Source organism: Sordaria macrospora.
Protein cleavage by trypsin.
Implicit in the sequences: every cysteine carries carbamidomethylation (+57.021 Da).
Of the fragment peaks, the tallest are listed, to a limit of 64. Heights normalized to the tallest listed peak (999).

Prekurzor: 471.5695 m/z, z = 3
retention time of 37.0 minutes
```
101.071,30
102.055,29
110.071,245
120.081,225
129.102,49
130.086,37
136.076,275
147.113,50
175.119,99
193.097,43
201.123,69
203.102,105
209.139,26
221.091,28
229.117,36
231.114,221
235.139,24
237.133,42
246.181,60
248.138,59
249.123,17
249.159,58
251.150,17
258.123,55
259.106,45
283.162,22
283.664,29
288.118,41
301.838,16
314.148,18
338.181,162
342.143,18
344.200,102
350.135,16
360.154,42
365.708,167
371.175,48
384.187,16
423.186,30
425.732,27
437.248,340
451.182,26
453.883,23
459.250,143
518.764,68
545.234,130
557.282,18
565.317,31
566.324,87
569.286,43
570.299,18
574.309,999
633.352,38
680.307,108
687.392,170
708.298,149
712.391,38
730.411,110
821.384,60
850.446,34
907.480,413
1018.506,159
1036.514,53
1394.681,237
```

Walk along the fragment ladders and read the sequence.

Neutral precursor mass: 1411.687 Da, from m/z 471.5695 at charge 3+.

Stepping through the y ions from the C-terminus, beginning from water plus a proton (19.018):
y1 175.119: +156.101 = R
y2 338.181: +163.062 = Y
y3 437.248: +99.067 = V
y4 574.309: +137.061 = H
y5 687.392: +113.083 = L/I
y6 850.446: +163.054 = Y
y7 907.480: +57.034 = G
y8 1036.514: +129.034 = E
Last y -> MH+ (whole peptide): 376.18 = an unassigned stretch

Combined: [376.18 Da]EGYLHVYR. These steps give only the mass of each gap. Any L could be I.

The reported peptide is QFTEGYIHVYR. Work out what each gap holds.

QFT weighs 376.175, for the gap of 376.18.
Calculated mass 1411.688 Da; observed 1411.687 Da.

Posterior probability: 99%
Assignments:
- 101.07: a(1)+
- 102.06: Imm-E
- 110.07: Imm-H
- 120.08: Imm-F
- 136.08: Imm-Y
- 175.12: y(1)+
- 193.10: internal-GY-CO
- 209.14: internal-HV-CO
- 221.09: internal-GY
- 231.11: internal-FT-H2O
- 237.13: internal-HV
- 248.14: a(2)+
- 249.12: internal-FT
- 251.15: internal-IH
- 258.12: b(2)-H2O+
- 259.11: b(2)-NH3+
- 288.12: internal-TEG
- 338.18: y(2)+
- 344.20: y(5)++
- 350.14: internal-EGY
- 360.15: b(3)-NH3+
- 425.73: y(6)++
- 437.25: y(3)+
- 451.18: internal-TEGY
- 518.76: y(8)++
- 545.23: b(5)-H2O+
- 557.28: y(4)-NH3+
- 569.29: y(9)++
- 574.31: y(4)+
- 687.39: y(5)+
- 708.30: b(6)-H2O+
- 821.38: b(7)-H2O+
- 850.45: y(6)+
- 907.48: y(7)+
- 1018.51: y(8)-H2O+
- 1036.51: y(8)+